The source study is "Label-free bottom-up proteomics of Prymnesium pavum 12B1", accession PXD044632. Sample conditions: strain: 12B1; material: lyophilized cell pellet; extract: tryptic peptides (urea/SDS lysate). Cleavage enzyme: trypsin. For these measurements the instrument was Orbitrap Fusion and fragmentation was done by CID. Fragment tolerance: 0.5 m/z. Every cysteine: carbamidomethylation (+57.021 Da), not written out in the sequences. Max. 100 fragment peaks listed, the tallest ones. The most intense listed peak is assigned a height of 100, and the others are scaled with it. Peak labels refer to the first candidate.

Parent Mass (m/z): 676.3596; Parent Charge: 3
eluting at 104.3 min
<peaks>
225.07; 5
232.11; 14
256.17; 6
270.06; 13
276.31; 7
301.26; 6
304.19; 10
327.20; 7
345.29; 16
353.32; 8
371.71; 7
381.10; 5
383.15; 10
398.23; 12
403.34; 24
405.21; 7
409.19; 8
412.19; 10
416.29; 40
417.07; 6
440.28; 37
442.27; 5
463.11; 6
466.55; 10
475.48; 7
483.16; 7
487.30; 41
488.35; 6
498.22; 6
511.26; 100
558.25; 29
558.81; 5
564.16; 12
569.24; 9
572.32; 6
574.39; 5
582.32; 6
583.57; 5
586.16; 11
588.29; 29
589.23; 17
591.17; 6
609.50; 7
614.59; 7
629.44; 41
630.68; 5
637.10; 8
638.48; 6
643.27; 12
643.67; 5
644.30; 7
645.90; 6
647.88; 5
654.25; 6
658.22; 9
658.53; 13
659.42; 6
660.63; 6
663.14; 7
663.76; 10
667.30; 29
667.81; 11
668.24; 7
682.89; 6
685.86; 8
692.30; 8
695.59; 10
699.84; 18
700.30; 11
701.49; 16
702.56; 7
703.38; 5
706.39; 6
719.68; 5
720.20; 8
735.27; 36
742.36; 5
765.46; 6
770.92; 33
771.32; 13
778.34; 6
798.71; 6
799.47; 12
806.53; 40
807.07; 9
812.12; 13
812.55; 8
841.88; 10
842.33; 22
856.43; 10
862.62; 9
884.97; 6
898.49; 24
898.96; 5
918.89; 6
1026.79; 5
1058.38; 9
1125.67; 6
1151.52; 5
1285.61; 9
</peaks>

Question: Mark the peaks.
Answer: {"y2 +GR": 232.11, "y3 +L": 345.29, "y4 +A": 416.29, "y5 +A": 487.30, "y6 +A": 558.25, "y7 +A": 629.44, "y8 +L": 742.36, "y9 +G": 799.47, "y12 +GLG": 1026.79, "y14++ +CQ": 658.22, "y16++ +SQ": 765.46, "b3 +LVG": 270.06, "b5 +EV": 498.22, "b10": 1058.38, "b11++ +L": 586.16, "b13 +GG": 1285.61, "b13++": 643.27, "b14++ +L": 699.84, "b15++ +A": 735.27, "b16++ +A": 770.92, "b17++ +A": 806.53, "b18++ +A": 842.33, "b19++ +L": 898.49, "y3-H2O": 327.20, "y4-H2O": 398.23, "y10 or b8-NH3": 856.43, "y5 M+1": 488.35}

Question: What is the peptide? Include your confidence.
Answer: LVGEVSQCQGLGGLAAAALGR
Est. probability: 99%
Alternative assignments: n/a

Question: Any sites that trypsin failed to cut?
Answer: None.

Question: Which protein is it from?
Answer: 33 kDa chaperonin (AB1Y20_003564, A0AB34J6K1), residues 86 to 106.